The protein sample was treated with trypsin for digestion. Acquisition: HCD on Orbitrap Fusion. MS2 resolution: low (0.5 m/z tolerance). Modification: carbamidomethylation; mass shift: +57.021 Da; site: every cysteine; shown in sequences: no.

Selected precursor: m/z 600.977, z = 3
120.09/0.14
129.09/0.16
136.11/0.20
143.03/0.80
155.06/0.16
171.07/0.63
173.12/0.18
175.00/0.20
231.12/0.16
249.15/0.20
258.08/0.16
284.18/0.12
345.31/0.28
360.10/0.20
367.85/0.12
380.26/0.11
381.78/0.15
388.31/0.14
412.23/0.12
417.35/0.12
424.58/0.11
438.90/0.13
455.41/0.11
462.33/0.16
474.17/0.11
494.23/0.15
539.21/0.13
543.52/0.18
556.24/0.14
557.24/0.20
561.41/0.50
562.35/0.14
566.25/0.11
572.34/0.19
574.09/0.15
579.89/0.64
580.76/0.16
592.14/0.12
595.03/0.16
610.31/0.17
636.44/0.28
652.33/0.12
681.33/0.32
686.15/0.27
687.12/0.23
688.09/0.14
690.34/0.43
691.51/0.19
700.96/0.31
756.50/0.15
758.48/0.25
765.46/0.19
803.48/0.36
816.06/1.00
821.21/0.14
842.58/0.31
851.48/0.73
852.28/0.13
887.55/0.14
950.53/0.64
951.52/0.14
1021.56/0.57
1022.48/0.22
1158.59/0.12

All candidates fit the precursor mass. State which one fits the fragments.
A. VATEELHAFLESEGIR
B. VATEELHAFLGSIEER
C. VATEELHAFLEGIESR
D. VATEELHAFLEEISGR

Answer: A, VATEELHAFLESEGIR.

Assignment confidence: 99%
Peak annotations:
120.09: immonium F
143.03: a2
171.07: b2
173.12: y3^2
345.31: y3
417.35: b8-H2O^2
474.17: y4
556.24: b10^2
561.41: y5
562.35: y5 iso1
579.89: y10^2
595.03: parent-H2O^3
636.44: y11^2
690.34: y6
691.51: y6 iso1
700.96: y12^2
765.46: y13^2
803.48: y7
816.06: y14^2
842.58: y15-H2O^2
851.48: b8 or y15^2
950.53: y8
951.52: y8 iso1
1021.56: y9
1022.48: y9 iso1
1158.59: y10